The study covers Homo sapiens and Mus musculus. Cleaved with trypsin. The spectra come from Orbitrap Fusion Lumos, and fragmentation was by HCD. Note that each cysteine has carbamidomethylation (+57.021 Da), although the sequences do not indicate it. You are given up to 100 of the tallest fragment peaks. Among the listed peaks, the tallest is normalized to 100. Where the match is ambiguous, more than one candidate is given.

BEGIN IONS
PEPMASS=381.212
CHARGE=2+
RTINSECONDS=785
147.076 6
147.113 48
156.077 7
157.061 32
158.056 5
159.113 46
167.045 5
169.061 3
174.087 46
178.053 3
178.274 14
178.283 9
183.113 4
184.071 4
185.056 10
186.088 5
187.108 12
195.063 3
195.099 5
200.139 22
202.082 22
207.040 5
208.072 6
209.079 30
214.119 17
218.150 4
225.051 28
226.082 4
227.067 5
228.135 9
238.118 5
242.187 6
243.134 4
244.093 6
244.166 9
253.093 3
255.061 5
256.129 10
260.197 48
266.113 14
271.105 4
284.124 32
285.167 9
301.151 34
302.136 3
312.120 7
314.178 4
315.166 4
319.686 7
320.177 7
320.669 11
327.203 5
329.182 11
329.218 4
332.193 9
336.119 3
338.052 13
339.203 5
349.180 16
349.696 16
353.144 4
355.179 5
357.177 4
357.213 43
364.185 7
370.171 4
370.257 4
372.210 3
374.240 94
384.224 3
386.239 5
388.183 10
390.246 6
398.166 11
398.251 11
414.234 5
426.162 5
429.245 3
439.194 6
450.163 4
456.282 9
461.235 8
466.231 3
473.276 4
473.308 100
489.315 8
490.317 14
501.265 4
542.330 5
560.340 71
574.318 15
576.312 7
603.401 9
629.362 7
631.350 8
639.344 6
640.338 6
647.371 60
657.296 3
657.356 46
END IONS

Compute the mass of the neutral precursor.
The calculation (m/z − 1.00728) × 2 returns 760.409 Da.

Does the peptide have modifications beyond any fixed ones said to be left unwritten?
No modifications to list.

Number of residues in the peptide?
Length: 7 residues.

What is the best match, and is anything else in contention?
{"NSSVNLK": "near certain, 99%"}

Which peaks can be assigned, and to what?
147.113 y1, 159.113 int(SV-CO), 174.087 a2, 184.071 b2-H2O, 185.056 b2-NH3, 187.108 int(SV), 200.139 int(NL-CO), 202.082 b2, 214.119 int(VN), 228.135 int(NL), 242.187 y2-H2O, 260.197 y2, 271.105 b3-H2O, 301.151 int(SVN), 327.203 int(VNL), 357.213 y3-NH3, 370.171 b4-H2O, 372.210 precursor-H2O++, 374.240 y3, 388.183 b4, 414.234 int(SVNL), 456.282 y4-NH3, 473.308 y4, 542.330 y5-H2O, 560.340 y5, 629.362 y6-H2O, 647.371 y6